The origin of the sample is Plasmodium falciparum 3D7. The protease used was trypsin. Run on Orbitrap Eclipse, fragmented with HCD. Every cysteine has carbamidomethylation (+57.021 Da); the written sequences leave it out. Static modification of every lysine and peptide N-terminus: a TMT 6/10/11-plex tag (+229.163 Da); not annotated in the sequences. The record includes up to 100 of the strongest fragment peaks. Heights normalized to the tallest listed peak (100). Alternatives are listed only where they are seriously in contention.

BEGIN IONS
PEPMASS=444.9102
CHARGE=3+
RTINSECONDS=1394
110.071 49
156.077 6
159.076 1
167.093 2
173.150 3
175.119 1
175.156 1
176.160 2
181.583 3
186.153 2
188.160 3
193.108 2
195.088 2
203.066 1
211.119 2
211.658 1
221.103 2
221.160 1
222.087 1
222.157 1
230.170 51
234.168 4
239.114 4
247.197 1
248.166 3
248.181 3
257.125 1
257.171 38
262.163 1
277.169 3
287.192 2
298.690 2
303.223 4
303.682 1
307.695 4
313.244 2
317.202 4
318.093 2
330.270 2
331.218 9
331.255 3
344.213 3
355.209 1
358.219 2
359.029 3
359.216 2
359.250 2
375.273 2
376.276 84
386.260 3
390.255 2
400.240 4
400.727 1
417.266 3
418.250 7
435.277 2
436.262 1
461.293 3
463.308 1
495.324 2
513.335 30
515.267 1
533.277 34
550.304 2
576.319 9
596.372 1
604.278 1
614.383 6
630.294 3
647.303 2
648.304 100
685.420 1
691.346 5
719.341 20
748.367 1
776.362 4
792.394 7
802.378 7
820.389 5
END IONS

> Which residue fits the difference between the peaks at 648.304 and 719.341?
gap=71.037; residue=alanine (A); residue mass=71.037

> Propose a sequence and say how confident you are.
TSDDATHK [secure, 99%]

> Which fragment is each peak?
110.071 [Imm-H], 203.066 [internal SD], 211.119 [internal TH-CO], 221.103 [internal TH-H2O], 230.170 [tag ion], 239.114 [internal TH], 257.171 [y2++], 298.690 [y3-H2O++], 303.223 [a1], 307.695 [y3++], 318.093 [internal SDD], 331.218 [b1], 359.250 [y1-NH3], 376.276 [y1], 390.255 [a2], 400.240 [b2-H2O], 400.727 [y5++], 418.250 [b2], 495.324 [y2-H2O], 513.335 [y2], 515.267 [b3-H2O], 533.277 [b3], 596.372 [y3-H2O], 614.383 [y3], 630.294 [b4-H2O], 648.304 [b4], 685.420 [y4], 691.346 [a5], 719.341 [b5], 792.394 [a6], 802.378 [b6-H2O], 820.389 [b6]

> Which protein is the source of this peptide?
Surface protein P113 (P113, Q8ILP3), residues 734 to 741.